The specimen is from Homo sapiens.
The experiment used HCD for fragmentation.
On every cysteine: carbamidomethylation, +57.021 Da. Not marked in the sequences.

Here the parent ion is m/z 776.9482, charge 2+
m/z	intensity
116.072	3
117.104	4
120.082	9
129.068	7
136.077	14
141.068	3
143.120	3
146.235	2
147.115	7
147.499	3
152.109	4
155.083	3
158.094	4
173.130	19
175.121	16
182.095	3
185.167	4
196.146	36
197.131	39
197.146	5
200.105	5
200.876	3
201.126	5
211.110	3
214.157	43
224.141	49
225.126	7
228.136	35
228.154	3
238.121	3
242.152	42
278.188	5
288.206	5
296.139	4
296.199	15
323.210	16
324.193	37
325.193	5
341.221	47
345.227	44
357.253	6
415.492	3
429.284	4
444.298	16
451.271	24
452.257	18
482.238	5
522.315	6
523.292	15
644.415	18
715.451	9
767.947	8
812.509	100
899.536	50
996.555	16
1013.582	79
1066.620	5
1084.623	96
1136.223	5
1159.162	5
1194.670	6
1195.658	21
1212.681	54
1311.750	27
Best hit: QLVQANSPASLVGLR, high, 99%
Molecular formula: C67H117N21O21
Calculated monoisotopic mass: 1551.8733 Da
Mass error: +5.5 ppm
Matched intensity: 81%
Protein: Syntenin-1 (SDCBP, O00560)
Protein positions: 139-153
Peak annotations:
116.072	3	none
117.104	4	none
120.082	9	none
129.068	7	none
136.077	14	none
141.068	3	none
143.120	3	none
146.235	2	none
147.115	7	none
147.499	3	none
152.109	4	none
155.083	3	none
158.094	4	y1-NH3
173.130	19	int(SL-CO)
175.121	16	y1
182.095	3	none
185.167	4	none
196.146	36	none
197.131	39	none
197.146	5	none
200.105	5	int(QA)
200.876	3	none
201.126	5	int(SL)
211.110	3	none
214.157	43	a2
224.141	49	b2-H2O
225.126	7	b2-NH3
228.136	35	int(VQ)
228.154	3	none
238.121	3	none
242.152	42	b2
278.188	5	none
288.206	5	y2
296.139	4	none
296.199	15	none
323.210	16	b3-H2O
324.193	37	b3-NH3
325.193	5	none
341.221	47	b3
345.227	44	y3
357.253	6	none
415.492	3	none
429.284	4	none
444.298	16	y4
451.271	24	b4-H2O
452.257	18	b4-NH3
482.238	5	none
522.315	6	none
523.292	15	b5-NH3
644.415	18	y6
715.451	9	y7
767.947	8	p-H2O++
812.509	100	y8
899.536	50	y9
996.555	16	y10-NH3
1013.582	79	y10
1066.620	5	y11-H2O
1084.623	96	y11
1136.223	5	none
1159.162	5	none
1194.670	6	y12-H2O
1195.658	21	y12-NH3
1212.681	54	y12
1311.750	27	y13